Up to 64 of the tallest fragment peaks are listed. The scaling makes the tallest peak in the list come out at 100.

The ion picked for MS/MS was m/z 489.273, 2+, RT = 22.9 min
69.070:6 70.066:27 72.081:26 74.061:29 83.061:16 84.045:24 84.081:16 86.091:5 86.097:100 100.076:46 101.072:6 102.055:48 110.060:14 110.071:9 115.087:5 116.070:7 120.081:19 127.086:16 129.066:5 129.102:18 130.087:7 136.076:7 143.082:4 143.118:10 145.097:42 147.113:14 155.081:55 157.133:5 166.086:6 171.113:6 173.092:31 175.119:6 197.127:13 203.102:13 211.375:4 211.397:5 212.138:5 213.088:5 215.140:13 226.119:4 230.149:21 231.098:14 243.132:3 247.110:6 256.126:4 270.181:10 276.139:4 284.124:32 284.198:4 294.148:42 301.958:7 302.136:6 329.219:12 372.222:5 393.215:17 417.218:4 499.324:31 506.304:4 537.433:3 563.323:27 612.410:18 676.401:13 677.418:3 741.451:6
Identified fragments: 147.113 y1, 294.148 y2, 393.215 y3, 506.304 y4, 563.323 y5, 676.401 y6, 173.092 b2, 302.136 b3, 129.102 y1-H2O, 130.087 y1-NH3, 230.149 y2-CH4SO, 276.139 y2-H2O, 329.219 y3-CH4SO, 499.324 y5-CH4SO, 612.410 y6-CH4SO, 741.451 y7-CH4SO, 155.081 b2-H2O, 284.124 b3-H2O, 145.097 a2, 143.118 internal-IG-CO, 171.113 internal-IG, 203.102 internal-TE-CO, 213.088 internal-TE-H2O, 215.140 internal-EI-CO, 231.098 internal-TE, 243.132 internal-EI, 247.110 internal-VM(ox), 270.181 internal-GIV, 284.198 internal-IGI, 417.218 internal-GIVM(ox), 72.081 imm V, 74.061 imm T, 84.045 imm E-H2O, 84.081 imm K-NH3, 86.097 imm L/I, 102.055 imm E
Ranking:
1) ATEIGIVM(ox)K (confidence 50%)
2) ATEIGLVM(ox)K (confidence 50%)
The sequence fits with Ile and with Leu.
Measured neutral mass: 976.531 Da

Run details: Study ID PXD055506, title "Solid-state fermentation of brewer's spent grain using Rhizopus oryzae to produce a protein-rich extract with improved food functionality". Organisms in this study: Hordeum vulgare and Rhizopus arrhizus. Sample details: treatment: solid-state fermentation with Rhizopus oryzae. Proteins were digested with trypsin. The fragmentation method was HCD, and the measurements were made on Q Exactive HF.